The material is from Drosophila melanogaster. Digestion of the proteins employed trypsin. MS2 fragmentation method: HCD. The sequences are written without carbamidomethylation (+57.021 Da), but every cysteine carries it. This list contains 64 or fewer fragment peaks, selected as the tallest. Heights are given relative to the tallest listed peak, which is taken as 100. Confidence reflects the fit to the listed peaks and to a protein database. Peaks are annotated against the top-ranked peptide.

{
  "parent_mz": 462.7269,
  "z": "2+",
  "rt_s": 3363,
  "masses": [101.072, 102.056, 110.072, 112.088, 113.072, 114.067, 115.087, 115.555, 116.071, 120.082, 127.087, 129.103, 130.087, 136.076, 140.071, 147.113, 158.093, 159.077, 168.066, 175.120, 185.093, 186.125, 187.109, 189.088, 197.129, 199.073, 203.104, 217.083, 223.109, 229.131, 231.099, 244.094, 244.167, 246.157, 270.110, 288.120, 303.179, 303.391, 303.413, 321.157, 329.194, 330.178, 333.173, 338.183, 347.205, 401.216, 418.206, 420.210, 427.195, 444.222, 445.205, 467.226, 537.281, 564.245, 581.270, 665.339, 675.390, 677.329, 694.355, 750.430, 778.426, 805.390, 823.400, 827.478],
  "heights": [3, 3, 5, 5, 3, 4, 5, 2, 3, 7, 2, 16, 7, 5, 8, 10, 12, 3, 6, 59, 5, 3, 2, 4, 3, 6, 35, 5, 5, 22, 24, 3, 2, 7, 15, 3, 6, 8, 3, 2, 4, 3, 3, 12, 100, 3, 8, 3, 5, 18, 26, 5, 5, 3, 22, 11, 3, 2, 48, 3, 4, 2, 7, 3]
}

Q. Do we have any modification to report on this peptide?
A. No, none to report.

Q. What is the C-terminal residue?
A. R, arginine.

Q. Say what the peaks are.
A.
175.120 y(1)
338.183 y(2)
467.226 y(3)
581.270 y(4)
694.355 y(5)
823.400 y(6)
231.099 b(2)
158.093 y(1)-17
321.157 y(2)-17
564.245 y(4)-17
677.329 y(5)-17
805.390 y(6)-18
203.104 a(2)
102.056 immonium E
112.088 immonium R-17
136.076 immonium Y

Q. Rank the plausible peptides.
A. TELNEYR [secure]

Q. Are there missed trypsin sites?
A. It has none.

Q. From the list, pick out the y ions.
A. y1, y2, y3, y4, y5 and y6.